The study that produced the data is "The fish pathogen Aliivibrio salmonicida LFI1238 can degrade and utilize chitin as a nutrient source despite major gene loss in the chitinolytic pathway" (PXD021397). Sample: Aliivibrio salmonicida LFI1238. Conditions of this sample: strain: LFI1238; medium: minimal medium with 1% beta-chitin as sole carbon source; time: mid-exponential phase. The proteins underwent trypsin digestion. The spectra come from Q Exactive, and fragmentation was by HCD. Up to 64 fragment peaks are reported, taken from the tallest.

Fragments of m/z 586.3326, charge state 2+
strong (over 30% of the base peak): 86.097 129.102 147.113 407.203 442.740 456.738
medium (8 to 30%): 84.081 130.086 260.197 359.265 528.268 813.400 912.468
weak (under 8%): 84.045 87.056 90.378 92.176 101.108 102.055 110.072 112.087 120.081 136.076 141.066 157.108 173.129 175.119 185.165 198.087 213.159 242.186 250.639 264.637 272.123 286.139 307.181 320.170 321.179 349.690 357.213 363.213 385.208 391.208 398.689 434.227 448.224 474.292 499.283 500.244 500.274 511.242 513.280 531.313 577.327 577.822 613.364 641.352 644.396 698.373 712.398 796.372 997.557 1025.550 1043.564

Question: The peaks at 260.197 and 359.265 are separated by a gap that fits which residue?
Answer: The gap is 99.068, which matches valine (V), residue mass 99.068.

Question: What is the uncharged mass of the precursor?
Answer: A neutral mass of 1170.651 Da follows from (m/z − 1.00728) × 2.

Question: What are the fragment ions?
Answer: 147.113 is y(1), 260.197 is y(2), 359.265 is y(3), 474.292 is y(4), 531.313 is y(5), 644.396 is y(6), 320.170 is b(2), 391.208 is b(3), 528.268 is b(4), 641.352 is b(5), 321.179 is b(5)++, 698.373 is b(6), 349.690 is b(6)++, 813.400 is b(7), 407.203 is b(7)++, 912.468 is b(8), 456.738 is b(8)++, 1025.550 is b(9), 513.280 is b(9)++, 129.102 is y(1)-H2O, 130.086 is y(1)-NH3, 242.186 is y(2)-H2O, 511.242 is b(4)-NH3, 796.372 is b(7)-NH3, 398.689 is b(7)-NH3++, 448.224 is b(8)-NH3++, 363.213 is a(3), 500.274 is a(4), 997.557 is a(9), 577.327 is prec-H2O++, 577.822 is prec-NH3++, 185.165 is int VI-CO, 213.159 is int VI, 272.123 is int GDV, 286.139 is int IGD, 385.208 is int IGDV, 84.081 is imm. K-NH3, 86.097 is imm. L/I, 101.108 is imm. K, 110.072 is imm. H, 112.087 is imm. R-NH3, 136.076 is imm. Y

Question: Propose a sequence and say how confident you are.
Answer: RYAHIGDVIK (99%)

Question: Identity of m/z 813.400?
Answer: That peak, m/z 813.400, is b(7): the first 7 residues (RYAHIGD), charge 1+.

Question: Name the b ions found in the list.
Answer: b2, b3, b4, b5, b6, b7, b8 and b9.

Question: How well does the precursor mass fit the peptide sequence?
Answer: The error is -0.3 ppm relative to the theoretical m/z of 586.3327.